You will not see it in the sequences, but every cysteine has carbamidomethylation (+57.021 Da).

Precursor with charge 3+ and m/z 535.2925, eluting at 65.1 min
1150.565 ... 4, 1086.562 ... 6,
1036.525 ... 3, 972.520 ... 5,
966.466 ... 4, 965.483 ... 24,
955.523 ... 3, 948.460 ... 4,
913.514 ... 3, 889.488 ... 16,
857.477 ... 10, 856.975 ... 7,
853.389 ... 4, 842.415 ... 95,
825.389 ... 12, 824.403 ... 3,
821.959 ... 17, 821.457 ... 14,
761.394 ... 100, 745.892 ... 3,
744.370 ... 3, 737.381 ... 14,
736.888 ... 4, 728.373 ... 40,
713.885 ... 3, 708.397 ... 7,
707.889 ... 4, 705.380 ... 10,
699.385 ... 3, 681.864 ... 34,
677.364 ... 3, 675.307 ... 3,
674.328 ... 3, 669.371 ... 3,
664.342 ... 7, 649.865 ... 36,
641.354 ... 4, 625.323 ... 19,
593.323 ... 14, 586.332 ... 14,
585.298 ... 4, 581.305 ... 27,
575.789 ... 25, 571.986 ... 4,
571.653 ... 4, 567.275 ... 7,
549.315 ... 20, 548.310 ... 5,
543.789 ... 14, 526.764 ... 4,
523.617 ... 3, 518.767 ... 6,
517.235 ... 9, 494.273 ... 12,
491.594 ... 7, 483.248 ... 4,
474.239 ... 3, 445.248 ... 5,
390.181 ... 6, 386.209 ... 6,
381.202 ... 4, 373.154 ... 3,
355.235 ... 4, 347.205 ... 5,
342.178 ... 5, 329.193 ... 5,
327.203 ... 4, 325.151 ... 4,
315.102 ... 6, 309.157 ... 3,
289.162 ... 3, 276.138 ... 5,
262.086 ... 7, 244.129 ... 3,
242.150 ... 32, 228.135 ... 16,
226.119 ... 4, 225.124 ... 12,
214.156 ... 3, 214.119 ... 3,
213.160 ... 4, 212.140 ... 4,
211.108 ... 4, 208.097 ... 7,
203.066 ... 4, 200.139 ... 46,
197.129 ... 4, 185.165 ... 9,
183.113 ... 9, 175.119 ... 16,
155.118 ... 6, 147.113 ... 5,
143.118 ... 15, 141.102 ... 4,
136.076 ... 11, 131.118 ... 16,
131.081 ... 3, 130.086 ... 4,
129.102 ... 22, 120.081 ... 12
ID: LQLVNM(ox)KPDFLNR 99%
Formula: C71H118N20O20S
Theoretical neutral mass: 1602.8552 Da
Mass error: +0.3 ppm
Cleavages seen: 11 of 12
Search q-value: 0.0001
Precursor neutral mass: 1602.856 Da
Residues whose order the peaks leave open: F10-L11
Peaks accounted for:
y1: 175.119
y2: 289.162
y4: 549.315
y5: 664.342
y6: 761.394
y6++: 381.202
y7: 889.488
y7++: 445.248
y8: 1036.525
y8++: 518.767
y9: 1150.565
y9++: 575.789
y10++: 625.323
y11++: 681.864
y12++: 745.892
b2: 242.150
b3: 355.235
y6-NH3: 744.370
y9-CH4SO++: 543.789
y9-NH3++: 567.275
y10-CH4SO++: 593.323
y11-CH4SO++: 649.865
y12-H2O++: 736.888
y12-NH3++: 737.381
b2-NH3: 225.124
a2: 214.156
int(LVN): 327.203
int(NM(ox)K): 390.181
int(LVNM(ox)): 474.239
Imm-F: 120.081
Likely also present: NLNFSFTAR (2+, m/z 535.28): b2 228.135, b3 342.178, y3 347.205, y4 494.273, y5 581.305, y6 728.373, y7 842.415

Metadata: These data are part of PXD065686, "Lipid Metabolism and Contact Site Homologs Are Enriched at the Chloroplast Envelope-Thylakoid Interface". Taxon: Lathyrus oleraceus. The sample: material: chloroplast membrane fraction; extract: sucrose gradient membrane fraction, in-gel tryptic digest. The proteins had been digested by trypsin. Data were collected on Orbitrap Eclipse.